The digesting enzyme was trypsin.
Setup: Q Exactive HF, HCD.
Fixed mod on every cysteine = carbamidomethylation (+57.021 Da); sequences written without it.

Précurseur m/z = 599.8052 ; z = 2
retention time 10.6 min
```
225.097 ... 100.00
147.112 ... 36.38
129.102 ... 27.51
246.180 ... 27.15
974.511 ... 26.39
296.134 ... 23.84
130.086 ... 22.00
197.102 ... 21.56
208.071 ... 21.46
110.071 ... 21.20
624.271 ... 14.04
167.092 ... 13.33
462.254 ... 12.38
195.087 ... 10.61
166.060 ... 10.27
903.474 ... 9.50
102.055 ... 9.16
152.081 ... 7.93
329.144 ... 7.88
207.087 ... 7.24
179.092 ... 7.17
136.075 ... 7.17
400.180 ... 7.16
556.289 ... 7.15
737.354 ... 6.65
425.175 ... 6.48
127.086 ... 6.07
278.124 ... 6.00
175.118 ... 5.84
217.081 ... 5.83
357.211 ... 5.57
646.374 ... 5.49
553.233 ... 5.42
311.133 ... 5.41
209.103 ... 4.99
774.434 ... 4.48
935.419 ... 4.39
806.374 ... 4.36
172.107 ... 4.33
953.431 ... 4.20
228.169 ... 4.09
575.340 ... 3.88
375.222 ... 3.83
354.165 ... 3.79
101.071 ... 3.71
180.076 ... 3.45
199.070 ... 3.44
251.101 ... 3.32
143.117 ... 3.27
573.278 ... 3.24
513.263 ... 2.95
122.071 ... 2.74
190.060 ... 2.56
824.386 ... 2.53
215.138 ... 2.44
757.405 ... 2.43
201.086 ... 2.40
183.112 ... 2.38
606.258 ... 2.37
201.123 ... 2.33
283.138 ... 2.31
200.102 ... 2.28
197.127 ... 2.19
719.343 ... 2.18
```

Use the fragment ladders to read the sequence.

The 2+ precursor ion, m/z 599.8052, has neutral mass 1197.596 Da.

y series, reading in from the C-terminus, initial value water plus a proton (19.018):
y1 147.112: +128.094 = K
y2 246.180: +99.068 = V
y3 375.222: +129.042 = E
y4 462.254: +87.032 = S
y5 575.340: +113.086 = L/I
y6 646.374: +71.034 = A
y7 774.434: +128.060 = Q
y8 903.474: +129.040 = E
y9 974.511: +71.037 = A
What remains between the final y ion and the whole peptide (MH+)? 224.09 = possibly H + S

b series read N-terminus first; origin at a proton (1.007):
b2 225.097: +224.090 = possibly H + S
b3 296.134: +71.037 = A
b4 425.175: +129.041 = E
b5 553.233: +128.058 = Q
b6 624.271: +71.038 = A
b7 737.354: +113.083 = L/I
b8 824.386: +87.032 = S
b9 953.431: +129.045 = E
Step from the last b ion to MH+ less water: 227.16 = possibly K + V

Reading, N- to C-terminus: <gap 224.090>AEQALSEVK (unresolved stretches are given as masses). L stands for leucine or isoleucine, which have the same mass.

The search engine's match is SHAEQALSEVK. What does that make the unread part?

The gap of 224.090 is SH, calculated 224.091.
The peptide's calculated mass is 1197.599 Da.

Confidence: 99%
Fragment ions: 101.07 (Imm-Q); 102.06 (Imm-E); 110.07 (Imm-H); 129.10 (y1-H2O); 130.09 (y1-NH3); 147.11 (y1); 172.11 (int. QA-CO); 183.11 (int. LS-H2O); 197.10 (a2); 199.07 (int. SE-H2O); 200.10 (int. QA); 201.09 (int. AE); 201.12 (int. LS); 207.09 (b2-H2O); 209.10 (int. HA); 217.08 (int. SE); 225.10 (b2); 228.17 (y2-H2O); 246.18 (y2); 278.12 (b3-H2O); 296.13 (b3); 311.13 (int. AEQ-H2O); 329.14 (int. AEQ); 357.21 (y3-H2O); 375.22 (y3); 400.18 (int. AEQA); 425.18 (b4); 462.25 (y4); 553.23 (b5); 556.29 (y10++); 575.34 (y5); 606.26 (b6-H2O); 624.27 (b6); 646.37 (y6); 719.34 (b7-H2O); 737.35 (b7); 757.41 (y7-NH3); 774.43 (y7); 806.37 (b8-H2O); 824.39 (b8); 903.47 (y8); 935.42 (b9-H2O); 953.43 (b9); 974.51 (y9)